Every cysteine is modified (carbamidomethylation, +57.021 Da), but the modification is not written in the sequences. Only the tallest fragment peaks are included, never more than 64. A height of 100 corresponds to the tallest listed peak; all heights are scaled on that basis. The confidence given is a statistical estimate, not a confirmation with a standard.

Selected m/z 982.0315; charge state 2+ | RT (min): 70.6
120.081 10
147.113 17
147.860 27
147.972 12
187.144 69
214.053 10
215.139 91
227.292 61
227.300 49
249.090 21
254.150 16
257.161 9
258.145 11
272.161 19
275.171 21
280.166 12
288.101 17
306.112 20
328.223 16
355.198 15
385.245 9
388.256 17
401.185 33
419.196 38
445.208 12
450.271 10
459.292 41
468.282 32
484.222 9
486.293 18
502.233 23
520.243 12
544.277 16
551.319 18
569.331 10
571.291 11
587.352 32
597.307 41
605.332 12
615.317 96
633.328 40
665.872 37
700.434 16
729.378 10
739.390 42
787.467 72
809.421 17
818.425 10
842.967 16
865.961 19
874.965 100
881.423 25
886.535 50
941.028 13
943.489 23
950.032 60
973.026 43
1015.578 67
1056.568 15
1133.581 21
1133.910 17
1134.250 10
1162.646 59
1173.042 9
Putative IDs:
  TILGTM[+15.9949]PAFEVSLQALQK: 0.99
Modified residues: oxidation on M6; Matched intensity: 73%; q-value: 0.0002; From protein: Apolipoprotein B-100 (APOB, P04114); Organism: Homo sapiens; Residues the ladder does not order: T1-I2, P7-A8
Peak annotations: {"y16^2+": 874.965, "b6-18": 615.317, "b2": 215.139, "y7": 787.467, "a2": 187.144, "y9": 1015.578, "precursor-64^2+": 950.032, "y10": 1162.646, "y8": 886.535, "precursor-18^2+": 973.026, "y13^2+": 739.390, "y4": 459.292, "b6": 633.328, "int. LGTM[+15.9949]": 419.196, "y12^2+": 665.872, "y5": 587.352, "b5-18": 468.282, "y2": 275.171, "int. TM[+15.9949]": 249.090, "int. GTM[+15.9949]": 306.112, "y16-18^2+": 865.961, "int. LGT": 272.161, "b5": 486.293, "y15-18^2+": 809.421, "y3": 388.256, "y1": 147.113, "int. GTM[+15.9949]-18": 288.101, "int. PAFEV": 544.277, "b3": 328.223, "y16-64^2+": 842.967, "int. LGT-18": 254.150, "y6": 700.434, "int. PAFE": 445.208, "a6": 605.332, "y2-17": 258.145, "y15^2+": 818.425, "imm F": 120.081, "b6-64": 569.331, "y2-18": 257.161, "b4": 385.245}

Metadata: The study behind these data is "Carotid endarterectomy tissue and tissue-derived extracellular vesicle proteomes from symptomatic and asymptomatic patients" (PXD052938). organism=Homo sapiens. Enzyme used for proteolysis: trypsin. The mass spectrometer used was Orbitrap Exploris 480, with HCD as the fragmentation method.